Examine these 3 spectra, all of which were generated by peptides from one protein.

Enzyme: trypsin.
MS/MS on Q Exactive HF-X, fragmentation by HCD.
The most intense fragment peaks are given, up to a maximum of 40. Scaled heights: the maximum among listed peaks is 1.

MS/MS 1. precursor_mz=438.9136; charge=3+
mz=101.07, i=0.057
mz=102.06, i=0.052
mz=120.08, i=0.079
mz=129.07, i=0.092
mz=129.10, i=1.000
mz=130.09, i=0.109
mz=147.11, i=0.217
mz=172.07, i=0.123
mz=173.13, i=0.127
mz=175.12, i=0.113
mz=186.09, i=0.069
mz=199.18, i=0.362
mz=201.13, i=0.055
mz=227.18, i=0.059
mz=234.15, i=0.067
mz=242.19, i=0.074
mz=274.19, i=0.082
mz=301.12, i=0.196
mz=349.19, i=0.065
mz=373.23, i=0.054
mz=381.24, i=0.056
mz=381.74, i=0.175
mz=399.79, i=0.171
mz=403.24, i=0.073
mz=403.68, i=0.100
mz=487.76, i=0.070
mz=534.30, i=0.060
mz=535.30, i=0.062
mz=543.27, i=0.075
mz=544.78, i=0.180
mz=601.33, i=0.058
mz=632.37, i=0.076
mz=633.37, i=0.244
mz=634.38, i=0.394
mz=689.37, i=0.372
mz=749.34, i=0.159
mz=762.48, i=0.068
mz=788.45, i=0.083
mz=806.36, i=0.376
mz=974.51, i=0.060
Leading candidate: IINGEVPKDMAK
P(correct): 0.99
Peak identities:
- 102.06: immonium E
- 129.10: y1-H2O
- 130.09: y1-NH3
- 147.11: y1
- 199.18: a2
- 201.13: y2-NH3
- 227.18: b2
- 301.12: int. NGE
- 349.19: y3
- 487.76: y9^2
- 543.27: int. PKDMA
- 544.78: y10^2
- 601.33: y11^2
- 689.37: y6
- 788.45: y7
- 974.51: y9

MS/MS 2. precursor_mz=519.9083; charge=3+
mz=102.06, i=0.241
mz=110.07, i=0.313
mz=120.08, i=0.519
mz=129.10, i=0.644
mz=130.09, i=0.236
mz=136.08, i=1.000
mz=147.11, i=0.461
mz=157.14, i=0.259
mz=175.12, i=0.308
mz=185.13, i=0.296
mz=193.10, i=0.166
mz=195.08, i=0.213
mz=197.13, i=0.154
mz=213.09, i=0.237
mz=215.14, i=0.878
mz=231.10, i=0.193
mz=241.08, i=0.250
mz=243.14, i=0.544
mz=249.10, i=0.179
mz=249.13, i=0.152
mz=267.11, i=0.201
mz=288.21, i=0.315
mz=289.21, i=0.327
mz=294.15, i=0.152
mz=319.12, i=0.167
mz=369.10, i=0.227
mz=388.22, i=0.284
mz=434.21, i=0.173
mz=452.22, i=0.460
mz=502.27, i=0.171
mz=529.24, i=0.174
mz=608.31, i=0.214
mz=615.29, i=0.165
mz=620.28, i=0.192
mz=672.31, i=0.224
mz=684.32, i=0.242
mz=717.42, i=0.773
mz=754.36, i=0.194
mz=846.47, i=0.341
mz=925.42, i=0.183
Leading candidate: EEIEHFTGYGTM(ox)K
P(correct): 0.99
Peak identities:
- 102.06: a1
- 110.07: immonium H
- 120.08: immonium F
- 129.10: y1-H2O
- 130.09: y1-NH3
- 136.08: immonium Y
- 147.11: y1
- 231.10: a2
- 241.08: b2-H2O
- 294.15: y2
- 388.22: y4-CH4SO
- 434.21: y4-H2O
- 452.22: y4
- 529.24: y9^2
- 608.31: y6-CH4SO
- 615.29: y5
- 620.28: b5-H2O
- 672.31: y6
- 925.42: b8-H2O

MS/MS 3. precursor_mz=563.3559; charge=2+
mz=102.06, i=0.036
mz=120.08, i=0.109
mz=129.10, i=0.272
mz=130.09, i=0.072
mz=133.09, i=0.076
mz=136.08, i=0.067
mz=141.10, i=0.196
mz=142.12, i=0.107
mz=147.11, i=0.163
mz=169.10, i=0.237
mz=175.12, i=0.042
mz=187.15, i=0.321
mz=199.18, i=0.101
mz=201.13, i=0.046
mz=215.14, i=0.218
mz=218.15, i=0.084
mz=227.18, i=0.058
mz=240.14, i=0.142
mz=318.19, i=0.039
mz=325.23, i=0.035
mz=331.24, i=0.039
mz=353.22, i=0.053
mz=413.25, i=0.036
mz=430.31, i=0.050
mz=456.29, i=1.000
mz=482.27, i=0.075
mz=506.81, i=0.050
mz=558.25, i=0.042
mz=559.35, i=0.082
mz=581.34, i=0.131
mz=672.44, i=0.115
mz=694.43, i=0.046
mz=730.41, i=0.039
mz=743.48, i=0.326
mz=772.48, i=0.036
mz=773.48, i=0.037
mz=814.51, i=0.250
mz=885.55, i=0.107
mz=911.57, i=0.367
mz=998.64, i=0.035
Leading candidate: ITPAAIEVIAK
P(correct): 0.99
Peak identities:
- 102.06: immonium E
- 129.10: y1-H2O
- 130.09: y1-NH3
- 141.10: int. PA-CO
- 147.11: y1
- 169.10: int. PA
- 187.15: a2
- 201.13: y2-NH3
- 215.14: b2
- 218.15: y2
- 240.14: int. PAA
- 331.24: y3
- 353.22: int. PAAI
- 413.25: int. AIEV
- 430.31: y4
- 456.29: y9^2
- 482.27: int. PAAIE
- 506.81: y10^2
- 559.35: y5
- 581.34: int. PAAIEV
- 672.44: y6
- 743.48: y7
- 814.51: y8
- 911.57: y9

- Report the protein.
  ATP-dependent Clp protease ATP-binding subunit (RAK27_12115, A0AAW9JXQ5, Carnobacterium maltaromaticum).

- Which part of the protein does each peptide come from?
  EEIEHFTGYGTMK (61-73), IINGEVPKDMAK (235-246), ITPAAIEVIAK (753-763).

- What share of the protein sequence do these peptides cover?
  covered=36; length=830 residues; coverage=4%